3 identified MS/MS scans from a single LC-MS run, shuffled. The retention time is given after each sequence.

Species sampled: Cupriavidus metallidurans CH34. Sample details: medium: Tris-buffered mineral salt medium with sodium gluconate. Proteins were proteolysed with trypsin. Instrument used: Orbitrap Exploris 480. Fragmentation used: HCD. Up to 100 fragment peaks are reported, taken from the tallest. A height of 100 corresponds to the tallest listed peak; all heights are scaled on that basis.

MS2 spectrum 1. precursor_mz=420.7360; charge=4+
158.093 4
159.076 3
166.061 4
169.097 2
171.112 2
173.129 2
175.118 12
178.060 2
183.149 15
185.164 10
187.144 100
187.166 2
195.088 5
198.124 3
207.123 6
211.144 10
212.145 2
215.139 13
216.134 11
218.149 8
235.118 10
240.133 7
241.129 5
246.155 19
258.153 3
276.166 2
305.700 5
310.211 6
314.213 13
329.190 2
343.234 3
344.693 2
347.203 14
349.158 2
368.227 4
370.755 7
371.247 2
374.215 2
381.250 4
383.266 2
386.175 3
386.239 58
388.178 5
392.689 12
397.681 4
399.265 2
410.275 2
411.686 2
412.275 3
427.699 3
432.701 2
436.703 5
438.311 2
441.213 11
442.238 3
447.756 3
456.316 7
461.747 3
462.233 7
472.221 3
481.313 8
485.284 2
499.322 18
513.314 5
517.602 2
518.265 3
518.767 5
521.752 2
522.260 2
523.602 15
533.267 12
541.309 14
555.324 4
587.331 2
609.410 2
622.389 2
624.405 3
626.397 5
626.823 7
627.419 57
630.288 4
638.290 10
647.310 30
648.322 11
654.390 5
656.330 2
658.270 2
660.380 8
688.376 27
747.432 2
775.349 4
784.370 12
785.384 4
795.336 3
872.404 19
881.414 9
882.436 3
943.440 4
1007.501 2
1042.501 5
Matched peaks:
ion	m/z
y1	175.118
y2	246.155
y6	638.290
y7	775.349
y7(2+)	388.178
y8	872.404
y8(2+)	436.703
y9	943.440
y9(2+)	472.221
y10	1042.501
y10(2+)	521.752
y12(2+)	626.823
b12(3+)	386.239
b13(2+)	660.380
y1-NH3	158.093
y8-H2O(2+)	427.699
b4-H2O	410.275
b10-NH3(2+)	513.314
a2	185.164
internal PIV	310.211
internal PHGG	349.158
internal PIVA	381.250
What it could be: {"VLSKPIVAPHGGYDAR": "confident"}
Recorded at 39.7 min

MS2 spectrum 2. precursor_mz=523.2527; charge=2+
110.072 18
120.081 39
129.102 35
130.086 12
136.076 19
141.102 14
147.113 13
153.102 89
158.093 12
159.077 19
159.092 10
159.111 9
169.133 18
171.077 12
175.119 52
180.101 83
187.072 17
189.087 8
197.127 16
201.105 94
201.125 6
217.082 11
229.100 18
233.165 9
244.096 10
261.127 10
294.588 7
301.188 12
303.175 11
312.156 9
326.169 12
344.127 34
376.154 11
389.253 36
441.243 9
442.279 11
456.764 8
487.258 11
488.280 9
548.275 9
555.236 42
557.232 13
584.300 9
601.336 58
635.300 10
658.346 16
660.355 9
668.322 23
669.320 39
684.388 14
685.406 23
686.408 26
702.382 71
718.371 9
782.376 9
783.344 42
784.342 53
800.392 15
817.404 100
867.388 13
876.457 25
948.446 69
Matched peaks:
ion	m/z
y1	175.119
y3	389.253
y5	601.336
y6	702.382
y7	817.404
y8	948.446
b2	229.100
b3	344.127
y1-NH3	158.093
y5-NH3	584.300
a2	201.105
internal PDL	326.169
What it could be: {"PMDTPDLTR": "confident"}
Recorded at 41.4 min

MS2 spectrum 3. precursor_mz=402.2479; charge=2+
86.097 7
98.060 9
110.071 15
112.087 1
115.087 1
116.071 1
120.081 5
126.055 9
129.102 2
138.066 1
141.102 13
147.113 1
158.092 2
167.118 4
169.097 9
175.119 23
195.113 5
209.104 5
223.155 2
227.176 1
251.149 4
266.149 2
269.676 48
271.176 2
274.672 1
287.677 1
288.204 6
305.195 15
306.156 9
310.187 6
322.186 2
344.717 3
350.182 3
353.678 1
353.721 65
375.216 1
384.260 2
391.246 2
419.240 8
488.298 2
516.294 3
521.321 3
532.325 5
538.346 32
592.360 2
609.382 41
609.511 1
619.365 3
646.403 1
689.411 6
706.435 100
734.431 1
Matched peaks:
ion	m/z
y1	175.119
y2	288.204
y4	538.346
y4(2+)	269.676
y5	609.382
y5(2+)	305.195
y6	706.435
y6(2+)	353.721
b2	195.113
b3	266.149
b5	516.294
y1-NH3	158.092
y2-NH3	271.176
y3-NH3	384.260
y4-NH3	521.321
y5-NH3	592.360
y6-NH3	689.411
a2	167.118
a5	488.298
internal PA-CO	141.102
internal PA	169.097
internal AH	209.104
internal HL-CO	223.155
internal LI	227.176
internal HL	251.149
internal PAH	306.156
internal AHL	322.186
internal PAHL	419.240
internal PAHLI	532.325
immonium L/I	86.097
immonium H	110.071
immonium R-NH3	112.087
What it could be: {"PPAHLIR": "confident"}
Recorded at 73.8 min